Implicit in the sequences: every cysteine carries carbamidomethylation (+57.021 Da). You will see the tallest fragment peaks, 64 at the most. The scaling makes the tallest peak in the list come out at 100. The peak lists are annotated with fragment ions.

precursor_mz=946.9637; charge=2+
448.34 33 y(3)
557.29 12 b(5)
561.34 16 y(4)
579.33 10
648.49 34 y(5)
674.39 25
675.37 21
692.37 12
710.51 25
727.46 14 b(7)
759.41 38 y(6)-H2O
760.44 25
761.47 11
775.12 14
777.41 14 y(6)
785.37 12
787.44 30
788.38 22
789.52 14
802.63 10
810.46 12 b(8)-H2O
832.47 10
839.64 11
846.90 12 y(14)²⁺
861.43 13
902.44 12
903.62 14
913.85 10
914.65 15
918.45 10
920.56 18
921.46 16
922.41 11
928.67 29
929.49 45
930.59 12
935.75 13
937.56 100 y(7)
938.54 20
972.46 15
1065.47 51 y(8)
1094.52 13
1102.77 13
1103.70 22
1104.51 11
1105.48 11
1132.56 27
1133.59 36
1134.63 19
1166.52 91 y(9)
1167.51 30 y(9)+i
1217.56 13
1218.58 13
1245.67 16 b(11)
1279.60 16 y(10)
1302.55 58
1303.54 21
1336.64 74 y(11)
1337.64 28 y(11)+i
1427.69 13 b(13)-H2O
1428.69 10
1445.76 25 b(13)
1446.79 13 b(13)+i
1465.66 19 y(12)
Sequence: ISNLEGLTQCESLCLR (prob. 99%)
Theoretical neutral mass: 1891.9132 Da
Observed mass: 1891.913 Da
Order not shown by the fragments: I1-S2, N3-L4, C14-R16

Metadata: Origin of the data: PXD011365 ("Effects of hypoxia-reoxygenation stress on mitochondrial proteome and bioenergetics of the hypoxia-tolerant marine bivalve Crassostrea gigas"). This sample is of Magallana gigas origin. Conditions of this sample: material: gill mitochondria; extract: phosphoprotein-enriched mitochondrial proteins. Protein cleavage by trypsin. Fragments were measured at unit resolution, so match them within 0.5 m/z.